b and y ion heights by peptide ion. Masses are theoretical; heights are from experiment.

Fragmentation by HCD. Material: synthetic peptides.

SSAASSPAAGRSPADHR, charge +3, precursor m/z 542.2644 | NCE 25
175.071 204 "b2"
175.119 14 "y1"
246.108 225 "b3"
312.178 285 "y2"
317.146 141 "b4"
404.178 38 "b5"
448.228 10 "y8++"
472.233 25 "b11++"
483.747 17 "y9++"
491.210 14 "b6"
498.242 5 "y4"
519.265 11 "y10++"
567.792 460 "y11++"
595.295 4 "y5"
611.308 379 "y12++"
654.824 999 "y13++"
657.308 9 "b15++"
682.327 12 "y6"
690.342 836 "y14++"
725.861 718 "y15++"
769.377 21 "y16++"

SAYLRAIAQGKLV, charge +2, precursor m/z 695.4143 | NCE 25
159.076 15 "b2"
231.170 71 "y2"
322.140 26 "b3"
359.265 31 "y3"
416.287 65 "y4"
423.745 3 "b8++"
435.224 9 "b4"
487.775 8 "b9++"
516.285 11 "b10++"
534.848 10 "y10++"
544.345 30 "y5"
580.333 156 "b11++"
591.325 30 "b5"
615.382 60 "y6"
616.380 40 "y11++"
636.875 999 "b12++"
651.898 5 "y12++"
662.362 18 "b6"
728.466 6 "y7"
775.446 165 "b7"
799.504 10 "y8"
846.483 108 "b8"
955.605 14 "y9"
974.542 178 "b9"
1031.563 111 "b10"
1068.689 7 "y10"
1159.658 68 "b11"

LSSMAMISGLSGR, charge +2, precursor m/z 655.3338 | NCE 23
175.119 23 "y1"
201.123 152 "b2"
232.140 84 "y2"
288.155 63 "b3"
319.172 171 "y3"
419.196 55 "b4"
432.257 61 "y4"
446.239 28 "y9++"
489.278 429 "y5"
490.233 168 "b5"
511.760 24 "y10++"
555.276 132 "y11++"
576.310 999 "y6"
598.792 35 "y12++"
621.273 233 "b6"
689.394 661 "y7"
734.358 145 "b7"
820.435 751 "y8"
878.411 46 "b9"
891.472 584 "y9"
991.495 44 "b10"
1022.512 140 "y10"
1109.544 242 "y11"
1196.576 74 "y12"

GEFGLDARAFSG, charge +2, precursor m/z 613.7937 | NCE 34
163.071 288 "y2"
187.071 492 "b2"
310.140 29 "y3"
334.140 90 "b3"
391.161 111 "b4"
418.717 14 "y8++"
423.709 5 "b8++"
447.227 5 "y9++"
459.227 39 "b9++"
504.245 22 "b5"
520.762 36 "y10++"
537.278 118 "y5"
608.315 871 "y6"
619.272 4 "b6"
723.342 939 "y7"
836.426 305 "y8"
846.410 53 "b8"
893.448 999 "y9"
917.448 62 "b9"
1040.516 318 "y10"
1064.516 64 "b10"